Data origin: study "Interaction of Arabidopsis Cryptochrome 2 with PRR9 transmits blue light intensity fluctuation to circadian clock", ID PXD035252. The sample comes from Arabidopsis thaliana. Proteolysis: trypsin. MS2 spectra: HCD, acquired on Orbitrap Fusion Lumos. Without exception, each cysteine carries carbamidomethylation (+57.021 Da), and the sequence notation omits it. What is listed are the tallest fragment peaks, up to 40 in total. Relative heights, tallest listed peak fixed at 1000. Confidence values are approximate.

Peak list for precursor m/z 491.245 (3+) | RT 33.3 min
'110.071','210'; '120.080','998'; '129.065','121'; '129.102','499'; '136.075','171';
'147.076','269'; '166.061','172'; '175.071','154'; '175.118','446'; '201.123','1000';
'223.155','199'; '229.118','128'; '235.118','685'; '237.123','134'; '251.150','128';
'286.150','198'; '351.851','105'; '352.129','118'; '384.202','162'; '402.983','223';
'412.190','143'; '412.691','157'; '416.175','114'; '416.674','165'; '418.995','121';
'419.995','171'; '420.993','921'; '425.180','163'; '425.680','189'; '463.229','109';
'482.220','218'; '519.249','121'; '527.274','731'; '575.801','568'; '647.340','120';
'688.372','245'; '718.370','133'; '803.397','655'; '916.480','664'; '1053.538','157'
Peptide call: SSFPHIDEQQKR
Confidence in the match: fairly high
Alternative assignments: none close
PTMs: none | Formula: C63H98N20O21 | Matched intensity: 63% | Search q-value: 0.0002 | Precursor neutral mass: 1470.713 Da | Order not shown by the fragments: E8-K11
Ions assigned: [(110.071, "imm H"), (120.080, "imm F"), (147.076, "a2+"), (175.071, "b2+"), (175.118, "y1+"), (201.123, "int ID-CO"), (223.155, "int HI-CO"), (229.118, "int ID"), (235.118, "int PH"), (251.150, "int HI"), (384.202, "y9+++"), (463.229, "int PHID"), (527.274, "y8++"), (575.801, "y9++"), (688.372, "y5+"), (803.397, "y6+"), (916.480, "y7+"), (1053.538, "y8+")]